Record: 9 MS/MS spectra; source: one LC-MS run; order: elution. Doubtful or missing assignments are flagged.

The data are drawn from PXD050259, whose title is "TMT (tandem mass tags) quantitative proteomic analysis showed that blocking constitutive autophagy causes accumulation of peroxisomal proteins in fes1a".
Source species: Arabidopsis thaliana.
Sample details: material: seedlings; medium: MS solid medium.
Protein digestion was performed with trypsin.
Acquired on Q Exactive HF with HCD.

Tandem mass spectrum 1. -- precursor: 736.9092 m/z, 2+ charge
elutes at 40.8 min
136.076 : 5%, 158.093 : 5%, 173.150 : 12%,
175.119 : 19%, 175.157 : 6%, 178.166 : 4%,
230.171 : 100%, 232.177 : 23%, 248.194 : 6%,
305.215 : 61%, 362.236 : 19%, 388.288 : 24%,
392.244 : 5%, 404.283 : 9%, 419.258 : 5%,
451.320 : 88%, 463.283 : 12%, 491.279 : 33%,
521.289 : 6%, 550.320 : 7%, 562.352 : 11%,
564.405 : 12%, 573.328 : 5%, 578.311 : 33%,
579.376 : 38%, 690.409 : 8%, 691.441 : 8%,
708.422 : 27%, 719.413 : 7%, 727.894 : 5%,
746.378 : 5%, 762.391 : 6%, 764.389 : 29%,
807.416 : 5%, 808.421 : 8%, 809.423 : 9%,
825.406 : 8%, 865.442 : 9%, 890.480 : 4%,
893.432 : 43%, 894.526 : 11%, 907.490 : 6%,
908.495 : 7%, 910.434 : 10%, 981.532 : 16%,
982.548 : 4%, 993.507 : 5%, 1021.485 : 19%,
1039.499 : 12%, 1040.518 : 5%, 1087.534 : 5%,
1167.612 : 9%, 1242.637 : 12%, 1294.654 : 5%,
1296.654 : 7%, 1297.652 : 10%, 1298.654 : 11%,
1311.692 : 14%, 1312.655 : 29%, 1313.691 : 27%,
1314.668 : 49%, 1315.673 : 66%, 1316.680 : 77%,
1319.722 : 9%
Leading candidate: (+304.21)-GESWEQK(+304.21) with an M+1 precursor
Assignment confidence: firm
Annotation: y1 (451.320), y2 (579.376), y3 (708.422), y5 (981.532), b1 (362.236), b2 (491.279), b3 (578.311), b4 (764.389), b5 (893.432), b6 (1021.485), y2-NH3 (562.352), y3-H2O (690.409), b4-H2O (746.378), a2 (463.283), a3 (550.320), a5 (865.442), parent-NH3 2+ (727.894), whole tag (305.215)

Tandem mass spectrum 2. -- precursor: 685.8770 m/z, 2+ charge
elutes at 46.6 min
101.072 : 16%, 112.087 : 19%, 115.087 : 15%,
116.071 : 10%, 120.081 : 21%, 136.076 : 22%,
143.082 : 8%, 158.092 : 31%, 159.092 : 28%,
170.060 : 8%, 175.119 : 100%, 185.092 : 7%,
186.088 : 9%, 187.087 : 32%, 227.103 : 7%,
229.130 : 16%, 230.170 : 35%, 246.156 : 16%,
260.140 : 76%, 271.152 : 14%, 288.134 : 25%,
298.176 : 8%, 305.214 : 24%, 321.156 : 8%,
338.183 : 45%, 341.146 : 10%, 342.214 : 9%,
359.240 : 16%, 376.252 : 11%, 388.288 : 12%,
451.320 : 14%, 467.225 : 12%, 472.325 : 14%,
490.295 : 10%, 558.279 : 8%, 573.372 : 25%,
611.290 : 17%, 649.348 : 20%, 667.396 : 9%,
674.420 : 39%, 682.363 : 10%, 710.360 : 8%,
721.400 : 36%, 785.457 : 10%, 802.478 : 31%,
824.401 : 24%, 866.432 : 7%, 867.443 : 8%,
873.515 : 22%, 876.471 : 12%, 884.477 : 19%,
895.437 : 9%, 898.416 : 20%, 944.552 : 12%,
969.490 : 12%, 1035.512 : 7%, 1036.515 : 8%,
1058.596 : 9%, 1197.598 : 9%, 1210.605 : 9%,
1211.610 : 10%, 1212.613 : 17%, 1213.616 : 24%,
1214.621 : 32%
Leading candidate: (+304.21)-TQDLNFTAR with an M+1 precursor
Assignment confidence: tentative
Annotation: y1 (175.119), y2 (246.156), y6 (721.400), b3 (649.348), b5 (876.471), y1-NH3 (158.092), y2-NH3 (229.130), imm. Q (101.072), imm. R-NH3 (112.087), imm. F (120.081), whole tag (305.214)

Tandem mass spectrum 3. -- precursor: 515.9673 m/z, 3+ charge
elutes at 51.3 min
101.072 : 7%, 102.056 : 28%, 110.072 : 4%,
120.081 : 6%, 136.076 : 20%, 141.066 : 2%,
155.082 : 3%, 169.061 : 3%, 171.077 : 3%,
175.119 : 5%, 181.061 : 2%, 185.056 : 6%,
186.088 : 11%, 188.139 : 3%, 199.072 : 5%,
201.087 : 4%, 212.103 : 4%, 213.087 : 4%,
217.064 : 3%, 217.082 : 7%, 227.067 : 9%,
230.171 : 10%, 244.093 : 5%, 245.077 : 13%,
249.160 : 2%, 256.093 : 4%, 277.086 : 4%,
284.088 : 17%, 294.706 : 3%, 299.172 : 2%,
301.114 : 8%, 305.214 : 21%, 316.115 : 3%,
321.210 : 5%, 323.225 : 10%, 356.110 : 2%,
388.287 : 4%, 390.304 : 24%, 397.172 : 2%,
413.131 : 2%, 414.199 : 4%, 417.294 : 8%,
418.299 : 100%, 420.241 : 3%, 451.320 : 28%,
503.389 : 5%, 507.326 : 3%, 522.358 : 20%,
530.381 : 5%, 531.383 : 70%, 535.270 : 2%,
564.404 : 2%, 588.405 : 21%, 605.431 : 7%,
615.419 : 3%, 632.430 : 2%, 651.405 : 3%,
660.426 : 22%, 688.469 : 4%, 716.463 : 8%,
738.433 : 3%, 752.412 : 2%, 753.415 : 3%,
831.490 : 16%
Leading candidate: (+304.21)-LLEM(+15.99)SEAK(+304.21) with an M+1 precursor
Assignment confidence: firm
Annotation: y1 (451.320), y2 (522.358), y3 (651.405), y4 (738.433), b1 (418.299), b2 (531.383), b3 (660.426), a1 (390.304), a2 (503.389), a3 (632.430), internal-SE-H2O (199.072), internal-EA (201.087), internal-SE (217.082), internal-EM(+15.99) (277.086), imm. E (102.056), whole tag (305.214)

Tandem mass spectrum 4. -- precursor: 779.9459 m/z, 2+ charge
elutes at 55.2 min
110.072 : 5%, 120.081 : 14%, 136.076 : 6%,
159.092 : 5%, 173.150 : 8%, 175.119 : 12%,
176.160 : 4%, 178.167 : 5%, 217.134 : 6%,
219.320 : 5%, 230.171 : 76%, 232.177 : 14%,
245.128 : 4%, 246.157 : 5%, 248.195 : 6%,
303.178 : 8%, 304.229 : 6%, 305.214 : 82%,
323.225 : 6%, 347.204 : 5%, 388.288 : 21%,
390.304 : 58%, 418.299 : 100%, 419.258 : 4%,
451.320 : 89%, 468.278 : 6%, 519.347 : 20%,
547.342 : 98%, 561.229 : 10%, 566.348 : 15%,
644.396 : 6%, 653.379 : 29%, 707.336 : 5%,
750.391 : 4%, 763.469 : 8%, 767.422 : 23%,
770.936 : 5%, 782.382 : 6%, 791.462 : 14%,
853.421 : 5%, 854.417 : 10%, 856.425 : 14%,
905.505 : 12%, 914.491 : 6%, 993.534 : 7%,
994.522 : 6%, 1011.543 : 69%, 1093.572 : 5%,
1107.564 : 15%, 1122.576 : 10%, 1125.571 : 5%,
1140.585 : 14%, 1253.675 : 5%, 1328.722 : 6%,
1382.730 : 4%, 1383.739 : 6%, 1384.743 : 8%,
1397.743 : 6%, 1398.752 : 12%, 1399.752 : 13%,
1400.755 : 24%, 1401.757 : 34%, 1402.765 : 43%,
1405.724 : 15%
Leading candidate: (+304.21)-IEPFNSDK(+304.21) with an M+1 precursor
Assignment confidence: firm
Annotation: y1 (451.320), y2 (566.348), y3 (653.379), y4 (767.422), y5 (914.491), y6 (1011.543), y7 (1140.585), b1 (418.299), b2 (547.342), b3 (644.396), b4 (791.462), b5 (905.505), b7 (1107.564), y4-NH3 (750.391), y6-H2O (993.534), y6-NH3 (994.522), y7-H2O (1122.576), a1 (390.304), a2 (519.347), a4 (763.469), parent-NH3 2+ (770.936), internal-PF-CO (217.134), internal-PF (245.128), internal-PFNSD (561.229), imm. F (120.081), whole tag (305.214)

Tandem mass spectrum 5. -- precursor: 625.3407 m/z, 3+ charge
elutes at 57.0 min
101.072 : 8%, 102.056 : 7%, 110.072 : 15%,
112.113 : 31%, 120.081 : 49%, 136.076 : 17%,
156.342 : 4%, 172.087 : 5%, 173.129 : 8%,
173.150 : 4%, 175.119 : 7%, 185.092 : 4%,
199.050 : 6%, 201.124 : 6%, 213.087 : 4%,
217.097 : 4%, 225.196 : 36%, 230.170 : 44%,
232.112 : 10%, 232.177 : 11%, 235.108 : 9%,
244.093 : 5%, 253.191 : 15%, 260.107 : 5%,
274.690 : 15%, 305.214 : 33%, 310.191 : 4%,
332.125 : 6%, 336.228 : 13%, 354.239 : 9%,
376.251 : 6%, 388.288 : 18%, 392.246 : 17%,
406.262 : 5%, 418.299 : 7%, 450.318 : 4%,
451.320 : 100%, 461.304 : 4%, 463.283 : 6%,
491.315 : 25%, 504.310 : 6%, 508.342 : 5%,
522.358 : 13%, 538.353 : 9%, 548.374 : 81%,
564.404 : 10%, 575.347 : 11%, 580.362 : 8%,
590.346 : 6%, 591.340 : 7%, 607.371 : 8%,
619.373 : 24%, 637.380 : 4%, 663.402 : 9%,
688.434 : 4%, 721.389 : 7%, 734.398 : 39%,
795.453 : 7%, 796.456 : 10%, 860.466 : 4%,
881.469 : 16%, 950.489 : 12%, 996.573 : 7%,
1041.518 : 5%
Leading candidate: (+304.21)-SVQDFC(+57.02)VADPK(+304.21)
Assignment confidence: firm
Annotation: y1 (451.320), y2 (548.374), y2 2+ (274.690), y3 (663.402), b1 (392.246), b2 (491.315), b3 (619.373), b4 (734.398), b5 (881.469), internal-DP-CO (185.092), internal-DP (213.087), internal-C(+57.02)V-CO (232.112), internal-QD (244.093), internal-C(+57.02)V (260.107), imm. Q (101.072), imm. F (120.081), whole tag (305.214)

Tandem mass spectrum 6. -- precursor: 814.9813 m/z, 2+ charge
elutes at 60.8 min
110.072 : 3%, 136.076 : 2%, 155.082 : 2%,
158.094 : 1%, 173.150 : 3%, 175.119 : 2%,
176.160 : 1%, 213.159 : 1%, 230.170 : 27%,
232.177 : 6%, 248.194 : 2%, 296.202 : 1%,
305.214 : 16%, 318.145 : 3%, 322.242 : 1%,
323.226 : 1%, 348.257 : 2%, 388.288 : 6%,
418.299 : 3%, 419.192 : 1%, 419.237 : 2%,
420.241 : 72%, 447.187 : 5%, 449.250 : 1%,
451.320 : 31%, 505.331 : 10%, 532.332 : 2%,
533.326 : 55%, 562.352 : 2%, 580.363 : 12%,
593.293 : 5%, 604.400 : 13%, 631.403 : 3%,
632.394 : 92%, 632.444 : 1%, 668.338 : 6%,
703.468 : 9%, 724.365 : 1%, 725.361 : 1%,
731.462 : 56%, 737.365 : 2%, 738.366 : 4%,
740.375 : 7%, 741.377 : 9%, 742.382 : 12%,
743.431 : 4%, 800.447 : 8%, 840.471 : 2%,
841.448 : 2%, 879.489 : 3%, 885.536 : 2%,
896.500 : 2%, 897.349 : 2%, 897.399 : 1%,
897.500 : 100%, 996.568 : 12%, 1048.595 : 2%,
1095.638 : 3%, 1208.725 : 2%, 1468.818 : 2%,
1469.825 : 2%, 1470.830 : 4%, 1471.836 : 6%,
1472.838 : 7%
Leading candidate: (+304.21)-DIVVPGYEK(+304.21) with an M+1 precursor
Assignment confidence: firm
Annotation: y1 (451.320), y2 (580.363), y3 (743.431), y4 (800.447), y5 (897.500), y5 2+ (449.250), y6 (996.568), y7 (1095.638), y8 (1208.725), b1 (420.241), b2 (533.326), b3 (632.394), b4 (731.462), b6 (885.536), b7 (1048.595), y2-H2O (562.352), y5-H2O (879.489), a2 (505.331), a3 (604.400), a4 (703.468), internal-PG (155.082), internal-IV (213.159), internal-PGY (318.145), internal-PGYE (447.187), imm. Y (136.076), whole tag (305.214)

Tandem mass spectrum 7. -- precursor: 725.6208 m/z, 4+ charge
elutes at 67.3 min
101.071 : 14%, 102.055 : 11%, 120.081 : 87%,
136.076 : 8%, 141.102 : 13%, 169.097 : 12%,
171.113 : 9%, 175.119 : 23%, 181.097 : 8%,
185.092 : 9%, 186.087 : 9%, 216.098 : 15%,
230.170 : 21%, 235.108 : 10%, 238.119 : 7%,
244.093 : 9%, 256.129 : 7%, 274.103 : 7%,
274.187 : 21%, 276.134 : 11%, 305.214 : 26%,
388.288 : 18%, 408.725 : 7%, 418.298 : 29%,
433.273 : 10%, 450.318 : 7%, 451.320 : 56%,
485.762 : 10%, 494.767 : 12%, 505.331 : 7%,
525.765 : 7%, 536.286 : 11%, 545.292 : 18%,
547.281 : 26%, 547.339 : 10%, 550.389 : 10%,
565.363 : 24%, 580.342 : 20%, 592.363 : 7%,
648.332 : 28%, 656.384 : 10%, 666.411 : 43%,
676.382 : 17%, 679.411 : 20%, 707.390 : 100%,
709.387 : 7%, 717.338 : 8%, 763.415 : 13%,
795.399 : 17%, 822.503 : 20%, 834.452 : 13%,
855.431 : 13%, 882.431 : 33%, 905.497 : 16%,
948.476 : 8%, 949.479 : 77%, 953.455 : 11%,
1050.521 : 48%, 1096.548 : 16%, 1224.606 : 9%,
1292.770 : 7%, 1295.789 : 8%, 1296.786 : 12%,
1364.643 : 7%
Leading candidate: (+304.21)-LSSDPTTTSQLVANEPASFTGSEVR with an M+1 precursor
Assignment confidence: good
Annotation: y1 (175.119), y2 (274.187), y5 (547.281), y6 (648.332), y7 (795.399), y8 (882.431), y10 (1050.521), y10 2+ (525.765), y13 (1364.643), y21 2+ (1096.548), b1 (418.298), b2 (505.331), b3 (592.363), b4 (707.390), b6 (905.497), internal-PA-CO (141.102), internal-PA (169.097), internal-VA (171.113), internal-AN (186.087), internal-SQ (216.098), internal-SF (235.108), internal-PAS-H2O (238.119), internal-NE (244.093), internal-PAS (256.129), internal-GSE (274.103), imm. Q (101.071), imm. E (102.055), imm. F (120.081), whole tag (305.214)

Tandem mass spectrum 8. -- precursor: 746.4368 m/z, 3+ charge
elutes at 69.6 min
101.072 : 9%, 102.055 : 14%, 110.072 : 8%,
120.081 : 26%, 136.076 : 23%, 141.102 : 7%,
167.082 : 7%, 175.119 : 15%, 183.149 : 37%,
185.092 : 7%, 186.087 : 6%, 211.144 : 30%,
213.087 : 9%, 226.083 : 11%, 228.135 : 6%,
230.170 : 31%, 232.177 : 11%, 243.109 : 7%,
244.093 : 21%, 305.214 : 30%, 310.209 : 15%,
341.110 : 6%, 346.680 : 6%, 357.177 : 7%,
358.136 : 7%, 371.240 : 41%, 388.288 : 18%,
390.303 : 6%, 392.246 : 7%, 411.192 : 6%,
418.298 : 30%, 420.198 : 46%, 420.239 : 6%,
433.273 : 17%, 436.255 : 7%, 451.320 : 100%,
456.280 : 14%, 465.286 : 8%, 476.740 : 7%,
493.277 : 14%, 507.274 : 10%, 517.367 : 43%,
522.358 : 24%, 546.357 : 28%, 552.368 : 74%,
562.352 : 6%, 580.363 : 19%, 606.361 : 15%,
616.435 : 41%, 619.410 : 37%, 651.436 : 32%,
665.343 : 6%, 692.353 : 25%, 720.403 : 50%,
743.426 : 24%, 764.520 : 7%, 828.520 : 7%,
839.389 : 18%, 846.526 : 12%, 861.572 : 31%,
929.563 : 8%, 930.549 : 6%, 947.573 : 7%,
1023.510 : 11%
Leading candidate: (+304.21)-LVVETTAN(+0.98)QDPLVTK(+304.21)
Assignment confidence: tentative
Could also be: (+304.21)-LVVETTANQDPLVTK(+304.21) with an M+1 precursor (speculative); (+304.21)-LVVETTANQ(+0.98)DPLVTK(+304.21) (speculative)
A deamidated peptide is hard to tell from a heavier isotope of the unmodified one.
Annotation (best match): y1 (451.320), y2 (552.368), y3 (651.436), y4 (764.520), y5 (861.572), b1 (418.298), b2 (517.367), b3 (616.435), b5 (846.526), b6 (947.573), b5-H2O (828.520), b6-H2O (929.563), a1 (390.303), imm. Q (101.072), imm. E (102.055), whole tag (305.214)

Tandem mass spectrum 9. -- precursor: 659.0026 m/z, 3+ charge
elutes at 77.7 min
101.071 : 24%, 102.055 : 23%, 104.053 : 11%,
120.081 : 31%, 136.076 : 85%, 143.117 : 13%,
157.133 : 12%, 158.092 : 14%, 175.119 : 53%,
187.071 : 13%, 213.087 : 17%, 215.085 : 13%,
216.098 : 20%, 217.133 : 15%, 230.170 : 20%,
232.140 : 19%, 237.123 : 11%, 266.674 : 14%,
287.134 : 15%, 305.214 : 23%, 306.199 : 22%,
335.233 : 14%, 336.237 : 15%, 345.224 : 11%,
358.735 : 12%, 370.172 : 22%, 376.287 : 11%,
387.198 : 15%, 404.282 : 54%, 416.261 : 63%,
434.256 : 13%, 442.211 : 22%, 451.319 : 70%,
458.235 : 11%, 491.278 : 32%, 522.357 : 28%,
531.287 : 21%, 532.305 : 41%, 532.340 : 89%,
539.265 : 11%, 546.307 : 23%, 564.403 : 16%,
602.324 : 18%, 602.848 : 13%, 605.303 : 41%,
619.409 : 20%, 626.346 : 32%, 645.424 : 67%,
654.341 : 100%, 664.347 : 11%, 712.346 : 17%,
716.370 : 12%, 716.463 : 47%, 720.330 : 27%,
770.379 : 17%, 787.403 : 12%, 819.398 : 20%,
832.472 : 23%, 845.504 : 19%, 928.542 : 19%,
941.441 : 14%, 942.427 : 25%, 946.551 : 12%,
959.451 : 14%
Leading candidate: (+304.21)-EGYPFGSLVDFAPDR with an M+1 precursor
Assignment confidence: firm
Annotation: y1 (175.119), y3 (387.198), y4 (458.235), y5 (605.303), y6 (720.330), y7 (819.398), b1 (434.256), b2 (491.278), b3 (654.341), y1-NH3 (158.092), y3-NH3 (370.172), a3 (626.346), imm. E (102.055), imm. F (120.081), imm. Y (136.076), whole tag (305.214)